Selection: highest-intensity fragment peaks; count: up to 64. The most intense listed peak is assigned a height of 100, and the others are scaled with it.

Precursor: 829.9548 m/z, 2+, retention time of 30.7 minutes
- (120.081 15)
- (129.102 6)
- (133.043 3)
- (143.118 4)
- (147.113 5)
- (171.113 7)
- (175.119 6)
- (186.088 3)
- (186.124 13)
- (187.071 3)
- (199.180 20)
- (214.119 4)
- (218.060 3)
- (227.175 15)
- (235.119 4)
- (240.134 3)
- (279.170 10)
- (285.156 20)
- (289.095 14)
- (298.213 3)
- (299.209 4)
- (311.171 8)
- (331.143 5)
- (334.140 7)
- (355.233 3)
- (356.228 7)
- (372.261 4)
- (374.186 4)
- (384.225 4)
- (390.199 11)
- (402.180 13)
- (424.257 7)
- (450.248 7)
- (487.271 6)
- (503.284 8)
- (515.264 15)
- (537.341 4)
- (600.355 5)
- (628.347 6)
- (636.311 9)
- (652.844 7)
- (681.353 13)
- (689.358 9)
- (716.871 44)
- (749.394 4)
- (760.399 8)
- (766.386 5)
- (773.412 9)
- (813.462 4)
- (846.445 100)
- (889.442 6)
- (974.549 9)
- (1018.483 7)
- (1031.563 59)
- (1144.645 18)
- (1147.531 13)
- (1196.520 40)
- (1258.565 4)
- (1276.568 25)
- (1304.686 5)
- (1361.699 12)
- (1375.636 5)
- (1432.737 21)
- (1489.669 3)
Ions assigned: 175.119 [y1 +R], 450.248 [y3 +QF], 636.311 [y5 +GE], 749.394 [y6 +L], 846.445 [y7 +P], 974.549 [y8 +K], 1031.563 [y9 +G], 1144.645 [y10 +I], 1304.686 [y11 +C[Carbamidomethyl]], 652.844 [y11^2], 1361.699 [y12 +G], 681.353 [y12^2], 1432.737 [y13 +A], 716.871 [y13^2], 773.412 [y14^2 +I], 227.175 [b2 +LI], 298.213 [b3 +A], 355.233 [b4 +G], 515.264 [b5 +C[Carbamidomethyl]], 628.347 [b6 +I], 813.462 [b8 +GK], 199.180 [a2], 487.271 [a5], 600.355 [a6], 143.118 [int. IG-28], 171.113 [int. IG], 186.124 [int. GK], 187.071 [int. GE], 218.060 [int. GC[Carbamidomethyl]], 289.095 [int. AGC[Carbamidomethyl]], 299.209 [int. IGK], 331.143 [int. GC[Carbamidomethyl]I], 402.180 [int. IAGC[Carbamidomethyl]], 120.081 [immonium F], 133.043 [immonium C(cam)]
First choice: LIAGC[Carbamidomethyl]IGKPLGEQFR
How sure: 99%
Elemental formula: C74H123N21O20S
Explained intensity: 67%
Bond coverage: 12 of 14
Protein match: Exportin-5 (XPO5, Q9HAV4)
Protein positions: 1153-1167
Protein's organism: Homo sapiens

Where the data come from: organism=Homo sapiens. Recorded for this sample: run type: fraction series; strain: Hep3B; material: cells; health: hepatocellular carcinoma; method: Q Exactive, data-dependent LC-MS/MS; fraction: fraction 16. Tandem mass spectra were obtained by HCD.